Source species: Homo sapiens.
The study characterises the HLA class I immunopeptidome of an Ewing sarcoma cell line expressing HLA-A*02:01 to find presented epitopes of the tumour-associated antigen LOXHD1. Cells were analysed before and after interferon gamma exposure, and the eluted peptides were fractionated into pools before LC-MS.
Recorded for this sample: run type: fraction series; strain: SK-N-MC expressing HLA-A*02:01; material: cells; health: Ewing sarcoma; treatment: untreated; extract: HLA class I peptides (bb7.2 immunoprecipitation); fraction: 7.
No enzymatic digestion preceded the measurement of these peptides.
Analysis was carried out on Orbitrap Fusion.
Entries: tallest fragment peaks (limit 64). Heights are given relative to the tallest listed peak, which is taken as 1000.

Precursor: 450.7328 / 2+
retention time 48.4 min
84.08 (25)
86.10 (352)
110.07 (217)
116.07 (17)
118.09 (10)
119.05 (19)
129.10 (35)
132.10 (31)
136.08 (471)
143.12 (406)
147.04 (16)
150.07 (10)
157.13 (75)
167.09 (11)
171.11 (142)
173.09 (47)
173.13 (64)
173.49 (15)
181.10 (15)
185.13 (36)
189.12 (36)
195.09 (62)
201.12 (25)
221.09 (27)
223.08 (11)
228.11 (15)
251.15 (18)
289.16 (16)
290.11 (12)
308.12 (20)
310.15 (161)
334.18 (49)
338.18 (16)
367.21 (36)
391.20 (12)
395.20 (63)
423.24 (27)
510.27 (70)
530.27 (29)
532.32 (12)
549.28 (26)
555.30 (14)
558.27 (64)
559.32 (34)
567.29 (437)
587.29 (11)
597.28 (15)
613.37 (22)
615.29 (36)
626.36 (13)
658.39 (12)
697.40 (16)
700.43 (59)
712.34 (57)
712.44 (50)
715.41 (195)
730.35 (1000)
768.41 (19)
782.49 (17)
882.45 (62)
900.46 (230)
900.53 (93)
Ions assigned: 116.07 -> y1 | 173.09 -> y2 | 310.15 -> y3 | 423.24 -> y4 | 510.27 -> y5 | 567.29 -> y6 | 730.35 -> y7 | 171.11 -> b2 | 334.18 -> b3 | 391.20 -> b4 | 549.28 -> y6-H2O | 712.34 -> y7-H2O | 143.12 -> a2 | 900.46 -> p | 167.09 -> int HG-CO | 173.13 -> int SI-CO | 195.09 -> int HG | 201.12 -> int SI | 221.09 -> int YG | 251.15 -> int IH | 290.11 -> int YGS-H2O | 308.12 -> int YGS | 338.18 -> int SIH | 395.20 -> int GSIH | 86.10 -> imm(L/I) | 110.07 -> imm(H) | 136.08 -> imm(Y)
Shortlist:
  GLYGSIHGP (99%)
Calculated mass: 899.4501 Da | Mass error: +1.0 ppm | Cleavages seen: 7 of 8 | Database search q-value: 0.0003 | Neutral mass: 899.451 Da | Order not fixed by the main ion series: G1-L2
Another precursor seems to contribute: ALGVERALA, charge 2, m/z 450.27; its peaks: 185.13 -> b2 | 559.32 -> y5 | 626.36 -> b6 | 658.39 -> y6 | 697.40 -> b7 | 715.41 -> y7